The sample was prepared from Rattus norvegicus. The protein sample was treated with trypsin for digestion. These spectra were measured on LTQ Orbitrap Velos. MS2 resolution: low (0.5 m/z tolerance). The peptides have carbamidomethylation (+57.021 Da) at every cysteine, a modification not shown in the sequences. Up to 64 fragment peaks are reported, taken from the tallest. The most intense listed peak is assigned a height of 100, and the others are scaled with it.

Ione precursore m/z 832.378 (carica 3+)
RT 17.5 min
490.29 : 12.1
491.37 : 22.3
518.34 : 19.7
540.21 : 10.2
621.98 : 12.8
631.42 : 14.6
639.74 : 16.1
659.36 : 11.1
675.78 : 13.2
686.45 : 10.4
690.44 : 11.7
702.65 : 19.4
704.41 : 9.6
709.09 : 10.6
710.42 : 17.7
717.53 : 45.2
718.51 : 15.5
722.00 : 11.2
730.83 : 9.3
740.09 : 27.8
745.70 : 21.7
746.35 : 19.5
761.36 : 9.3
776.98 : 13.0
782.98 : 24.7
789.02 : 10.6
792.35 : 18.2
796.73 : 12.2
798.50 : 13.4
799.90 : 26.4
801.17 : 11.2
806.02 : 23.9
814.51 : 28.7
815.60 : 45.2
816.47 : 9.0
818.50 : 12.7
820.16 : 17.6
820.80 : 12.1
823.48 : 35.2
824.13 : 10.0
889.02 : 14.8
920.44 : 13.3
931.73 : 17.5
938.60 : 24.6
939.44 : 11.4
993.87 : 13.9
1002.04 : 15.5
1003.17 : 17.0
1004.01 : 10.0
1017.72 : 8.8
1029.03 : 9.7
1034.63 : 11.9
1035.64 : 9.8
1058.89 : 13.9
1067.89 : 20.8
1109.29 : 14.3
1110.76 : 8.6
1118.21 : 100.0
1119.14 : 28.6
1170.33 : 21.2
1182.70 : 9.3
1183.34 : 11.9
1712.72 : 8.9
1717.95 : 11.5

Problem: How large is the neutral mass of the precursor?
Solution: Result 2494.112 Da; calc: (m/z − 1.00728) × 3.

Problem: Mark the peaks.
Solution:
491.37: b4+
518.34: y5+
639.74: y12++
690.44: y7+
722.00: b12-H2O++
730.83: b12++
889.02: y16++
920.44: y9+
938.60: y17++
1003.17: y18++
1067.89: y19++
1118.21: y20++
1182.70: y21++

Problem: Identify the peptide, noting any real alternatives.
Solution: METEEVKEQINEDTEGDGGEKK (secure)